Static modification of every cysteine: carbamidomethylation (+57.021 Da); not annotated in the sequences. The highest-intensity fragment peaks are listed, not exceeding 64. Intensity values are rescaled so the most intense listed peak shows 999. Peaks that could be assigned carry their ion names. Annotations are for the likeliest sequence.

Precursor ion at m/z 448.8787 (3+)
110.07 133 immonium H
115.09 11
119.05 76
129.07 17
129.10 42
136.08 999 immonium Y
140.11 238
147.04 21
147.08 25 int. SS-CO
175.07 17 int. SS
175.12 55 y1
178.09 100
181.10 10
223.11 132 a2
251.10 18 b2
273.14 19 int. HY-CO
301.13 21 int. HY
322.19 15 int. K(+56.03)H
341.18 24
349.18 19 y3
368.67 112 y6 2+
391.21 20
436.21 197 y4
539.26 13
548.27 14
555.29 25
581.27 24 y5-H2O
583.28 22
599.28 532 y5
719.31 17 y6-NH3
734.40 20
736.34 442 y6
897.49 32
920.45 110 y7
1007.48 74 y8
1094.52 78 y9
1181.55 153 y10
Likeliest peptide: YSSSK(+56.03)HYSSSR
Certainty: strong, 90%
Modified residues: propionylation on K5
Elemental formula: C57H85N17O21
Theoretical neutral mass: 1343.6106 Da
Error: +2.7 ppm
Share of listed intensity explained: 82%
Bonds covered: 9 of 10
Organism: Homo sapiens
Neutral mass: 1343.614 Da

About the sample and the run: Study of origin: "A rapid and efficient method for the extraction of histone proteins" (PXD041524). Source organism: Saccharomyces cerevisiae. Protein digestion was performed with trypsin. The peptides were measured on Q Exactive HF.